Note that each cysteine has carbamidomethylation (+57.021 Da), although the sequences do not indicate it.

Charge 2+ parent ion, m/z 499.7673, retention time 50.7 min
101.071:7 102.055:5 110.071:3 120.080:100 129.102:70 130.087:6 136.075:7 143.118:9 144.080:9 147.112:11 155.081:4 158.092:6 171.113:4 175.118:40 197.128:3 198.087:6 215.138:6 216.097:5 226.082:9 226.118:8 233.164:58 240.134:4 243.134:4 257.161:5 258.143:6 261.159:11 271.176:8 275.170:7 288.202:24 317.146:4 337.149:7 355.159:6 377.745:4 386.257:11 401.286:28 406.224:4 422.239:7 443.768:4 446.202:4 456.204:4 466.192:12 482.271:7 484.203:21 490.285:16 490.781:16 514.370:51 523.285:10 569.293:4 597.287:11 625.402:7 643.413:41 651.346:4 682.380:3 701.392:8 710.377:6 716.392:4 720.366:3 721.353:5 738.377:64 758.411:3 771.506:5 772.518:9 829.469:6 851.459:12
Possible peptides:
* FLSQTFQK (prob. 99%)
Mods: none; Chemical formula: C47H71N11O13; Intensity explained: 46%; Backbone bonds with an ion: 7 of 7; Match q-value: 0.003; Observed mass: 997.520 Da; Order not fixed by the main ion series: none
Matched peaks: 120.080: immonium F, 129.102: y1-H2O+, 738.377: y6+, 233.164: a2+, 851.459: y7+, 261.159: b2+, 147.112: y1+, 523.285: y4+, 101.071: immonium Q, 422.239: y3+, 275.170: y2+, 258.143: y2-NH3+, 130.087: y1-NH3+, 257.161: y2-H2O+, 721.353: y6-NH3+, 651.346: y5+, 317.146: internal SQT, 720.366: y6-H2O+

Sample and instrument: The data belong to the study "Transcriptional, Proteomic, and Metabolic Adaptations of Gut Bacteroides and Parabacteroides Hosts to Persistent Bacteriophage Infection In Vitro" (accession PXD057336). Enzyme: trypsin. For these measurements the instrument was Orbitrap Exploris 480 and fragmentation was done by HCD.